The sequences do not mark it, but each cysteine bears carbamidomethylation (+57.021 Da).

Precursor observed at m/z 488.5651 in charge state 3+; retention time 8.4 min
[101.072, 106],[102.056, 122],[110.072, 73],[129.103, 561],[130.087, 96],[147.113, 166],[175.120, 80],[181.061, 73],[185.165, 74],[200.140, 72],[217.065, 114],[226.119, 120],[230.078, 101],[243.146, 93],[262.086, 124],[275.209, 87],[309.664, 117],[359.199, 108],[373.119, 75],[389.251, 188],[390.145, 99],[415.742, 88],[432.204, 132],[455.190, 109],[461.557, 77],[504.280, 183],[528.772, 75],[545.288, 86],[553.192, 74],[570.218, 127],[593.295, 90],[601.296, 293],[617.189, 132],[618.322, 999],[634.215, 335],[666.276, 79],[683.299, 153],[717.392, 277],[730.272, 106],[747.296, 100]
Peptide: M[Oxidation]NQEDLVNDNKK
How sure: very strong
Alternatives: none in contention
Elemental formula: C58H98N18O24S | Precursor error: +0.9 ppm | Bonds covered: 9 of 11 | From protein: Uncharacterized protein (PF3D7_0608600, C6KST4) | Taxon: Plasmodium falciparum | Residues the ladder does not order: M1-N2, E4-D5
Marked peaks: 101.072 Q immonium; 102.056 E immonium; 129.103 y1-H2O; 130.087 y1-NH3; 147.113 y1; 230.078 int. ND; 243.146 int. NK; 262.086 b2; 275.209 y2; 309.664 y5++; 359.199 y6++; 373.119 b3-NH3; 389.251 y3; 390.145 b3; 415.742 y7++; 455.190 b4-CH4SO; 504.280 y4; 528.772 y9-H2O++; 570.218 b5-CH4SO; 593.295 y10-NH3++; 601.296 y5-NH3; 617.189 b5-NH3; 618.322 y5; 634.215 b5; 683.299 b6-CH4SO; 717.392 y6; 730.272 b6-NH3; 747.296 b6

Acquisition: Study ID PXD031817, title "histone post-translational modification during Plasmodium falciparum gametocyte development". Derived from Plasmodium falciparum 3D7. Protease for the digest: trypsin. Note that the instrument was Q Exactive Plus.